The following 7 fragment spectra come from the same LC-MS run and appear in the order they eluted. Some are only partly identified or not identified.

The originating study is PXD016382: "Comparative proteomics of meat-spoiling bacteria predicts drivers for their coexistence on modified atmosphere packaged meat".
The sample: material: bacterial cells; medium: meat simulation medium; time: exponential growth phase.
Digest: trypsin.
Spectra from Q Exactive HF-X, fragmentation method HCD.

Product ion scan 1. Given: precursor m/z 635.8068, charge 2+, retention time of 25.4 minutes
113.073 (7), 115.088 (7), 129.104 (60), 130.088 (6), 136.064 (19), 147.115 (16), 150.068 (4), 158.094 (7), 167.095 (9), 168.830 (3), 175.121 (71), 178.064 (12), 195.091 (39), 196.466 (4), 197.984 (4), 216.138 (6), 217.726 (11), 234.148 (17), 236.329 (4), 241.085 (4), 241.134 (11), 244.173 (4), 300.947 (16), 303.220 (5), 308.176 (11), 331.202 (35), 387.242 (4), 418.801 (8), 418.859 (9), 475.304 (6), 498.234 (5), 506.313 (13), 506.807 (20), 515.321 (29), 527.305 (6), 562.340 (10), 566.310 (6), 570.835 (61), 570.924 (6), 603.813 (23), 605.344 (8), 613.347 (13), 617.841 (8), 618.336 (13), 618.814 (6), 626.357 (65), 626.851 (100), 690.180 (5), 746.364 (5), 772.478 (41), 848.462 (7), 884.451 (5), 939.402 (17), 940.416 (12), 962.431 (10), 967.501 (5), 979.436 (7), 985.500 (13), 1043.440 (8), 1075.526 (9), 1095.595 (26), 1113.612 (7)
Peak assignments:
| m/z | ion |
|---|---|
| 129.104 | y1-H2O |
| 130.088 | y1-NH3 |
| 147.115 | y1 |
| 167.095 | a2 |
| 195.091 | b2 |
| 216.138 | y2-H2O |
| 234.148 | y2 |
| 308.176 | b3 |
| 331.202 | y3 |
| 746.364 | y6 |
| 939.402 | b8 |
| 962.431 | y8 |
| 1075.526 | y9 |
Assignment: GHLTDHYDPSK selected as M+1
Match probability: 99%
Alternative assignments: none in contention
Observed mass: 1269.599 Da (M+1 peak)

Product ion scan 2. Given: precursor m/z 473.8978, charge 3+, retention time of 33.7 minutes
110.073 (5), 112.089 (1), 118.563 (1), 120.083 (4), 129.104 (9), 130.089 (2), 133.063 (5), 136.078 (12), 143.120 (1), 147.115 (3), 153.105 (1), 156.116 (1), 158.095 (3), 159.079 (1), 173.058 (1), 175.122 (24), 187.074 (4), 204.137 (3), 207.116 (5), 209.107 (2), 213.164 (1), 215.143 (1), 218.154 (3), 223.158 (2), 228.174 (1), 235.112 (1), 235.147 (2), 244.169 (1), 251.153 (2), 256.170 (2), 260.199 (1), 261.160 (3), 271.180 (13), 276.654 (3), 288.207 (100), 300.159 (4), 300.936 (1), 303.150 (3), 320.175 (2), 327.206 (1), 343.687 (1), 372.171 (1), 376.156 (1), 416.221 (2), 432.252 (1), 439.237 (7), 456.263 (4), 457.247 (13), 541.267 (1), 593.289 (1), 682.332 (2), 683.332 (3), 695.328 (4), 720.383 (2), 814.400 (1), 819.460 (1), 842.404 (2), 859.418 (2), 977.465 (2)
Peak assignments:
| m/z | ion |
|---|---|
| 110.073 | H immonium |
| 129.104 | y1-H2O |
| 130.089 | y1-NH3 |
| 136.078 | Y immonium |
| 147.115 | y1 |
| 204.137 | y2 |
| 207.116 | a2 |
| 235.112 | b2 |
| 416.221 | y4 |
| 593.289 | y11(2+) |
| 814.400 | y8 |
| 977.465 | y9 |
Assignment: AYAHYSD(-h2o)LTPDGK
Match probability: 15%
Alternative assignments: AYAHYSDLT(-h2o)PDGK (15%); AYAHYS(-h2o)DLTPDGK (10%)
Same sequence; the site is what is uncertain.
Observed mass: 1418.672 Da

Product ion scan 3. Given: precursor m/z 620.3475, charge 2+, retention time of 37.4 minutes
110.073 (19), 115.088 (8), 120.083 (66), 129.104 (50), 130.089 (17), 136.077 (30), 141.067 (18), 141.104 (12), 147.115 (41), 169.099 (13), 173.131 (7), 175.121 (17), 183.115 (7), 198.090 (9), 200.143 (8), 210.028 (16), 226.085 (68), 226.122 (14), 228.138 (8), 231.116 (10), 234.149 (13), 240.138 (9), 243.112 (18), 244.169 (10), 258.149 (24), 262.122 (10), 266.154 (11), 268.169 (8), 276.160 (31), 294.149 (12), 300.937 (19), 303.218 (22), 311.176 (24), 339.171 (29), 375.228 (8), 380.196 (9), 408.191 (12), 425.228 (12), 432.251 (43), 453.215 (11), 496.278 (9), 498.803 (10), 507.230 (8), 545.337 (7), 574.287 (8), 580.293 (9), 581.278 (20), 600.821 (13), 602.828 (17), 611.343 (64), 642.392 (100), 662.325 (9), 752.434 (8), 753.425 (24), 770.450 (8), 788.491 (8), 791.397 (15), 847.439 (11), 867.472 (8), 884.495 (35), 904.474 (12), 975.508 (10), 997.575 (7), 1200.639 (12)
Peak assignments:
| m/z | ion |
|---|---|
| 129.104 | y1-H2O |
| 130.089 | y1-NH3 |
| 147.115 | y1 |
| 200.143 | int LN-CO |
| 226.085 | b2-NH3 |
| 226.122 | int QP |
| 228.138 | int LN |
| 243.112 | b2 |
| 258.149 | y2-H2O |
| 268.169 | int PLG |
| 276.160 | y2 |
| 339.171 | b3-NH3 |
| 375.228 | y3 |
| 432.251 | y4 |
| 453.215 | b4-NH3 |
| 545.337 | y5 |
| 580.293 | b5-H2O |
| 581.278 | b5-NH3 |
| 611.343 | p-H2O(2+) |
| 642.392 | y6 |
| 752.434 | y7-H2O |
| 753.425 | y7-NH3 |
| 770.450 | y7 |
| 867.472 | y8-NH3 |
| 884.495 | y8 |
| 997.575 | y9 |
Assignment: (cam)-QGLNQPLGVEK
Match probability: 25%
Alternative assignments: none in contention
Observed mass: 1238.680 Da

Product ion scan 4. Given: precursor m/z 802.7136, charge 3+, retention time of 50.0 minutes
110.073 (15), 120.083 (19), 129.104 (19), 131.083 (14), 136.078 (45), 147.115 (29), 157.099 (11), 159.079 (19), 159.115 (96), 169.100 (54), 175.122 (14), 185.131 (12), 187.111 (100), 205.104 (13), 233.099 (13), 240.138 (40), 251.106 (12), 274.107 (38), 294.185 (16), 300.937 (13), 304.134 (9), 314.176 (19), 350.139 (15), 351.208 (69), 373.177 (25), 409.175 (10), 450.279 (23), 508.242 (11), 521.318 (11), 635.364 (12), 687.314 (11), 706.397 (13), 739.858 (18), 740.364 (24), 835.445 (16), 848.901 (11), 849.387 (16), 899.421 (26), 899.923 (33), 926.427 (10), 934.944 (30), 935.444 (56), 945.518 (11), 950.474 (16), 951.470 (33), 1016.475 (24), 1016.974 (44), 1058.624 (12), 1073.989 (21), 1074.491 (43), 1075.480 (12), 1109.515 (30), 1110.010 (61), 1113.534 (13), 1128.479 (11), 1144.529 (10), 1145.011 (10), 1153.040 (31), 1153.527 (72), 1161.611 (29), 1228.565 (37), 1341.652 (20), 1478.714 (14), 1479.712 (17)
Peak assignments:
| m/z | ion |
|---|---|
| 110.073 | H immonium |
| 120.083 | F immonium |
| 129.104 | y1-H2O |
| 131.083 | int SA-CO |
| 136.078 | Y immonium |
| 147.115 | y1 |
| 157.099 | int VG |
| 159.079 | int SA |
| 159.115 | a2 |
| 169.100 | b2-H2O |
| 187.111 | b2 |
| 240.138 | b3-H2O |
| 274.107 | int SAD |
| 294.185 | y2 |
| 350.139 | int ADY |
| 351.208 | y3 |
| 373.177 | b4 |
| 450.279 | y4 |
| 521.318 | y5 |
| 635.364 | y6 |
| 706.397 | y7 |
| 739.858 | y13(2+) |
| 740.364 | y13(2+) 13C |
| 835.445 | y8 |
| 848.901 | y15(2+) |
| 899.421 | y16(2+) |
| 899.923 | y16(2+) 13C |
| 926.427 | y17-NH3(2+) |
| 934.944 | y17(2+) |
| 935.444 | y17(2+) 13C |
| 950.474 | y9 |
| 951.470 | y9 13C |
| 1016.475 | y18(2+) |
| 1016.974 | y18(2+) 13C |
| 1073.989 | y19(2+) |
| 1074.491 | y19(2+) 13C |
| 1109.515 | y20(2+) |
| 1110.010 | y20(2+) 13C |
| 1113.534 | y10 |
| 1228.565 | y11 |
| 1341.652 | y12 |
| 1478.714 | y13 |
| 1479.712 | y13 13C |
Assignment: VSADYATSMHIDYDEANAVGFK selected as M+2
Match probability: 99%
Alternative assignments: none in contention
Species: Brochothrix thermosphacta
Observed mass: 2405.119 Da (M+2 peak)

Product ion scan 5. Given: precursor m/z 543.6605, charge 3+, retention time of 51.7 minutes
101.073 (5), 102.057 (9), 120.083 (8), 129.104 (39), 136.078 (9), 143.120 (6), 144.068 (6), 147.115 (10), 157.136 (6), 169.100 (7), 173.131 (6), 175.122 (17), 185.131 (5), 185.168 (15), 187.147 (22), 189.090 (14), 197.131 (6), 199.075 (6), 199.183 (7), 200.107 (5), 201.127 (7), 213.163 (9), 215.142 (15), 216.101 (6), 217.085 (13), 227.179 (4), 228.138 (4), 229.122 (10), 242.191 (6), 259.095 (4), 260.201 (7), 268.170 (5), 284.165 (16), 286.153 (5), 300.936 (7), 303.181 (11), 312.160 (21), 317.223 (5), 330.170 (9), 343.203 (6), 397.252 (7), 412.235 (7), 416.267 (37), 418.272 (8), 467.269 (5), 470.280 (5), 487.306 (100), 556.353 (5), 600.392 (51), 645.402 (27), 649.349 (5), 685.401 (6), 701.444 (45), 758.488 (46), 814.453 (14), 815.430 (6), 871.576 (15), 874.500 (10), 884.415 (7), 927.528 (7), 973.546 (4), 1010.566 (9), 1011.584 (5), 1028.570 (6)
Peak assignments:
| m/z | ion |
|---|---|
| 101.073 | Q immonium |
| 102.057 | E immonium |
| 175.122 | y1 |
| 242.191 | b2 |
| 286.153 | y2-NH3 |
| 303.181 | y2 |
| 312.160 | int TVE-H2O |
| 330.170 | int TVE |
| 343.203 | b6(2+) |
| 416.267 | y3 |
| 470.280 | y4-NH3 |
| 487.306 | y4 |
| 556.353 | b5 |
| 600.392 | y5 |
| 685.401 | b6 |
| 701.444 | y6 |
| 927.528 | b8 |
| 1010.566 | b9-H2O |
| 1028.570 | b9 |
Assignment: IKNTVEELTIALQR selected as M+1
Match probability: 98%
Alternative assignments: none in contention
Species: Brochothrix thermosphacta
Observed mass: 1627.960 Da (M+1 peak)

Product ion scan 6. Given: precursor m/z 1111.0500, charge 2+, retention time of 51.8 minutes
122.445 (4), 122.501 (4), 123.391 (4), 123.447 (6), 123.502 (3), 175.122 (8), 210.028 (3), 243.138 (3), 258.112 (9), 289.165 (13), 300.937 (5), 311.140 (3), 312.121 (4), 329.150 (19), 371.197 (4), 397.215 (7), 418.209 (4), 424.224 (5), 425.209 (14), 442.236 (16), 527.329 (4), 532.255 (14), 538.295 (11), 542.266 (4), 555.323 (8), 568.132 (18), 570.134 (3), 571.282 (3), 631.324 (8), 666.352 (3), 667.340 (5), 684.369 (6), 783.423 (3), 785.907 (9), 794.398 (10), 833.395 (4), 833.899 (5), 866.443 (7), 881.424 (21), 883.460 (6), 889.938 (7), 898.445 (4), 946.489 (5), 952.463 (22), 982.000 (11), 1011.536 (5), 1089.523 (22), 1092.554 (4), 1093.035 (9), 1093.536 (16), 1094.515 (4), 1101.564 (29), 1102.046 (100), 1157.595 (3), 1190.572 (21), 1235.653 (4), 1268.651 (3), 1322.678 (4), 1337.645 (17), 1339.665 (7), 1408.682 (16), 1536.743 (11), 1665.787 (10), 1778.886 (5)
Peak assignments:
| m/z | ion |
|---|---|
| 175.122 | y1 |
| 243.138 | int LE |
| 258.112 | b2 |
| 289.165 | y2 |
| 311.140 | b3-H2O |
| 312.121 | b3-NH3 |
| 329.150 | b3 |
| 371.197 | int LEQ |
| 418.209 | y3 |
| 424.224 | b4-H2O |
| 425.209 | b4-NH3 |
| 442.236 | b4 |
| 527.329 | a5 |
| 532.255 | y4 |
| 538.295 | b5-NH3 |
| 555.323 | b5 |
| 631.324 | y5 |
| 666.352 | b6-H2O |
| 667.340 | b6-NH3 |
| 684.369 | b6 |
| 794.398 | y6 |
| 833.395 | y14(2+) |
| 833.899 | y14(2+) 13C |
| 866.443 | b8-NH3 |
| 881.424 | y7 |
| 883.460 | b8 |
| 889.938 | y15(2+) |
| 946.489 | y16(2+) |
| 952.463 | y8 |
| 982.000 | y17(2+) |
| 1089.523 | y9 |
| 1102.046 | p-NH3(2+) |
| 1190.572 | y10 |
| 1268.651 | b11 |
| 1337.645 | y11 |
| 1408.682 | y12 |
| 1536.743 | y13 |
| 1665.787 | y14 |
| 1778.886 | y15 |
Assignment: QEALLEQAFTHASYVNENR selected as M+1
Match probability: 99%
Alternative assignments: none in contention
Species: Brochothrix thermosphacta
Observed mass: 2220.085 Da (M+1 peak)

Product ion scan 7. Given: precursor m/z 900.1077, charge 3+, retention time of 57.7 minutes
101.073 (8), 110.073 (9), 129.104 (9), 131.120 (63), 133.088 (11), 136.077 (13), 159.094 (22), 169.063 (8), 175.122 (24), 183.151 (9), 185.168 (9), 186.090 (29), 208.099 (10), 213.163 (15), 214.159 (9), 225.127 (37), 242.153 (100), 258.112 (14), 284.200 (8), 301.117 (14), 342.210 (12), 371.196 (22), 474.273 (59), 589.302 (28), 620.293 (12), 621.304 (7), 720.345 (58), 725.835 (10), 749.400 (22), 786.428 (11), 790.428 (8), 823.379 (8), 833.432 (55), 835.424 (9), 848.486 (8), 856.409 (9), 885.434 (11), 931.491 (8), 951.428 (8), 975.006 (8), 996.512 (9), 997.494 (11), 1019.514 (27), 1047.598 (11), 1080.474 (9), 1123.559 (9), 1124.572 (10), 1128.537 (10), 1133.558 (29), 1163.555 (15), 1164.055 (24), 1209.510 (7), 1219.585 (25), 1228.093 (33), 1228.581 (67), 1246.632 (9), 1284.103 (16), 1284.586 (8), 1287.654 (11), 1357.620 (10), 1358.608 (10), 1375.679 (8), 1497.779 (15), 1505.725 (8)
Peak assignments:
| m/z | ion |
|---|---|
| 101.073 | Q immonium |
| 110.073 | H immonium |
| 159.094 | W immonium |
| 175.122 | y1 |
| 214.159 | a2 |
| 225.127 | b2-NH3 |
| 242.153 | b2 |
| 258.112 | int QE |
| 371.196 | b3 |
| 474.273 | y4 |
| 589.302 | y5 |
| 720.345 | y6 |
| 725.835 | b12(2+) |
| 833.432 | y7 |
| 885.434 | y14(2+) |
| 997.494 | y16-NH3(2+) |
| 1019.514 | y8 |
| 1133.558 | y9 |
| 1163.555 | y19(2+) |
| 1164.055 | y19(2+) 13C |
| 1228.093 | y20(2+) |
| 1246.632 | y10 |
| 1375.679 | y11 |
Assignment: LQEADEQLHQEEINWLMDGIER selected as M+2
Match probability: 98%
Alternative assignments: none in contention
Species: Brochothrix thermosphacta
Observed mass: 2697.301 Da (M+2 peak)